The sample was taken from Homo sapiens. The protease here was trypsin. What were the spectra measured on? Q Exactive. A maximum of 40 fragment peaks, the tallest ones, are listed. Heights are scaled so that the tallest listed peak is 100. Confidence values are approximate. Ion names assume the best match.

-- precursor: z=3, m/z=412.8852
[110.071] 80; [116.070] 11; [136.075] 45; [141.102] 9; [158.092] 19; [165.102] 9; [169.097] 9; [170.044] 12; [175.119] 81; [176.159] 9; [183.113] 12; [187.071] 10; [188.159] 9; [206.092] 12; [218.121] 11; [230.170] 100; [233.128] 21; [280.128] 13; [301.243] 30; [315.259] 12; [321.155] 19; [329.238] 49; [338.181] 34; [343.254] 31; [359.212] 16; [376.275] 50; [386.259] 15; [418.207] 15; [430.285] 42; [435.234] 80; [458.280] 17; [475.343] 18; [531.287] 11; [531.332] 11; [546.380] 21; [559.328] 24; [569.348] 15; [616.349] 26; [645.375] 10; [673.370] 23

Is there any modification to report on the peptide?
Yes. Reportable: a TMT 6/10/11-plex tag on the N-terminus.

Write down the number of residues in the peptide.
Peptide length = 9 residues.

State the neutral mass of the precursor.
The calculation (m/z − 1.00728) × 3 returns 1235.634 Da.

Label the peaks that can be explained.
| m/z | ion |
|---|---|
| 175.119 | y1+ +R |
| 338.181 | y2+ +Y |
| 435.234 | y3+ +P |
| 218.121 | y3++ |
| 329.238 | b1+ +[TMT6plex]-V |
| 430.285 | b2+ +T |
| 559.328 | b3+ +E |
| 616.349 | b4+ +G |
| 673.370 | b5+ +G |
| 158.092 | y1-NH3+ |
| 321.155 | y2-NH3+ |
| 418.207 | y3-NH3+ |
| 301.243 | a1+ |
| 531.332 | a3+ |
| 645.375 | a5+ |
| 187.071 | int. EG |
| 136.075 | immonium Y |
| 230.170 | cleaved tag |

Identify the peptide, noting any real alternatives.
[TMT6plex]-VTEGGEPYR, 99%

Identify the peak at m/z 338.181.
For m/z 338.181, the assignment is y2+: the last 2 residues (YR), charge 1+.

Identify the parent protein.
Neutral alpha-glucosidase AB (GANAB, Q14697), residues 270 to 278.

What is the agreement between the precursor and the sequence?
Calculation gives m/z 412.8856, hence an error of -0.9 ppm.

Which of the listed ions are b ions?
b1, b2, b3, b4 and b5.